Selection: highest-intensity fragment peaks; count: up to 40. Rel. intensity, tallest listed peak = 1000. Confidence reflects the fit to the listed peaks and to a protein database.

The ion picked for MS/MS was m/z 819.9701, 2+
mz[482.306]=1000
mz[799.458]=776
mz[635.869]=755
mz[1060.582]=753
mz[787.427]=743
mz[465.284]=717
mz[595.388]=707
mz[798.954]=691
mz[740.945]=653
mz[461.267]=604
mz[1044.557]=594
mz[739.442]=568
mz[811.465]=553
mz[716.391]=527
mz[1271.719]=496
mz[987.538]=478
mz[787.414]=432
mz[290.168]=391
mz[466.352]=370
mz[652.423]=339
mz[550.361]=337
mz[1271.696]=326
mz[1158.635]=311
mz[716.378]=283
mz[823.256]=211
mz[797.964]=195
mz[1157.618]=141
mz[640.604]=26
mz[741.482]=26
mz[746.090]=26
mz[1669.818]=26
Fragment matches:
- 482.306: b4
- 595.388: b5
- 635.869: y11++
- 716.378: y5
- 739.442: b7
- 740.945: y13++
- 787.427: y6
- 811.465: precursor-NH3++
- 987.538: y8
- 1044.557: y9
Matches:
- [Carbamidomethyl]-TPILLGSLAHQIYR [85%]
Modified residues: carbamidomethylation on the N-terminus
Monoisotopic mass: 1637.9253 Da
Precursor mass error: +0.2 ppm
Matched intensity: 45%
Bond coverage: 8 of 13
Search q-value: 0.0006
From protein: 3-hydroxyisobutyrate dehydrogenase, mitochondrial (Hibadh, Q99L13)
Neutral mass: 1637.926 Da
Order taken from the database: P2-I3, H10-R14

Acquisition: Sample species: Mus musculus. Sample conditions: method: nanoLC-MS/MS, timsTOF Pro. Cleaved with trypsin.